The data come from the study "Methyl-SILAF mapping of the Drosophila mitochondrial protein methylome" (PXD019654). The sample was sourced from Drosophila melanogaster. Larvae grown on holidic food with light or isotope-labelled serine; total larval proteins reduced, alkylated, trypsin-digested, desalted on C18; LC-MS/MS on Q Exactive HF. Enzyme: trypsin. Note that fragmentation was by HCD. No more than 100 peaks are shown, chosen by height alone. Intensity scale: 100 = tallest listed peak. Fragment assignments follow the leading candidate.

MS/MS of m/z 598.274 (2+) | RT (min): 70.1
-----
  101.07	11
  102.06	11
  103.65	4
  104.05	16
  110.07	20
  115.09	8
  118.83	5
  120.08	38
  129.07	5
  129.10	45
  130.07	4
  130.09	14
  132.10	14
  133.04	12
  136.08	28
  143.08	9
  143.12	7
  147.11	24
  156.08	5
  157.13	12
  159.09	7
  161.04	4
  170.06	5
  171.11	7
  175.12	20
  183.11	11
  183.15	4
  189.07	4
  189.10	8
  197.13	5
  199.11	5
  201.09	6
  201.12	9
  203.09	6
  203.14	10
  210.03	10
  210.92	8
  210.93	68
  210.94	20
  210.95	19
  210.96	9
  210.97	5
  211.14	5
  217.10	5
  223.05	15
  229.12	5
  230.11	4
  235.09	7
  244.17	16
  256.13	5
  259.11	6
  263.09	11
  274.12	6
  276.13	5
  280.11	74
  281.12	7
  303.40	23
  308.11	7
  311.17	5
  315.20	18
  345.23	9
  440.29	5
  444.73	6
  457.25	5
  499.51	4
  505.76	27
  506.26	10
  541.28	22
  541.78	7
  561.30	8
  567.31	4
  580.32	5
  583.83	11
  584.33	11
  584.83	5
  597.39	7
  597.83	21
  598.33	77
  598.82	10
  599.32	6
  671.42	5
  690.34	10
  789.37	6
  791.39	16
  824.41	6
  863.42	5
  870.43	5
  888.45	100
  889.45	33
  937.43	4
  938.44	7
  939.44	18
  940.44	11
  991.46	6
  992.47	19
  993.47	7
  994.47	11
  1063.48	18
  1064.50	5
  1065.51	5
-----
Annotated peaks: 175.12 y1 +R, 345.23 y3 +AV, 561.30 y5 +TD, 690.34 y6 +E, 791.39 y7 +T, 888.45 y8 +P, 444.73 y8(2+), 308.11 b2 +C[+57.0215]F, 870.43 y8-18, 133.04 a1, 280.11 a2, 102.06 immonium E, 120.08 immonium F, 281.12 a2+i, 889.45 y8+i
Possible sequences:
- C[+57.0215]FPTETDAVR (confidence 99%)
Molecular formula: C50H78N14O18S
Monoisotopic mass: 1194.5339 Da
Share of listed intensity explained: 27%
Bonds covered: 6 of 9
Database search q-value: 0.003
Source protein: Tyrosine--tRNA ligase, mitochondrial (TyrRS-m, Q9W107)
Protein's organism: Drosophila melanogaster
Observed mass: 1194.533 Da
Residues the ladder does not order: C1-F2, T6-D7, A8-V9